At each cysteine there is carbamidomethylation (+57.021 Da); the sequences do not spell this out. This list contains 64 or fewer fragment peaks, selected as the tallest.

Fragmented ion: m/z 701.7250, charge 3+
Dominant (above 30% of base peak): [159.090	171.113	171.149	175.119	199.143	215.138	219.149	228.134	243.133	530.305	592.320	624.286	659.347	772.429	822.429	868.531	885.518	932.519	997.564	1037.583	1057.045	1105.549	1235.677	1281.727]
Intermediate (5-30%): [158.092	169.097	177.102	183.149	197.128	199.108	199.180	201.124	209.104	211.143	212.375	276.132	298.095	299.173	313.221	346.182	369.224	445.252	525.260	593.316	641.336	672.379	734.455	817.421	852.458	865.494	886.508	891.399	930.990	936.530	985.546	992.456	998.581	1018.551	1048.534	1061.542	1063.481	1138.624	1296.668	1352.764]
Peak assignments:
y1: 175.119
y5: 530.305
y6: 659.347
y7: 772.429
y8: 885.518
y9: 998.581
y11: 1281.727
y12: 1352.764
b2: 199.143
b8: 822.429
b10: 1105.549
y1-NH3: 158.092
y6-H2O: 641.336
a2: 171.149
W immonium: 159.090
Top candidate: VVAAICHAPWLLIEANAVR [confident]
PTMs: only the fixed ones | Elemental formula: C96H155N27O24S | Mass error: +3.5 ppm | Intensity explained: 38% | Bonds covered: 9 of 18 | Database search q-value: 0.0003 | Protein: Protease I (SAMN04488557_0814, A0A1I7MZ69) | Observed mass: 2102.153 Da | Residues the ladder does not order: A3-H7, P9-W10, A15-V18

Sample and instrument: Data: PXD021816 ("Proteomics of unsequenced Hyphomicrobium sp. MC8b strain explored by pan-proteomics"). Organism: Hyphomicrobium sp. MC8b. Conditions of this sample: strain: MC8b; material: cells; medium: mineral minimal medium; time: exponential phase; genome: PRJEB40967. Peptides were produced with trypsin as the protease. Mass spectrometer: Q Exactive HF.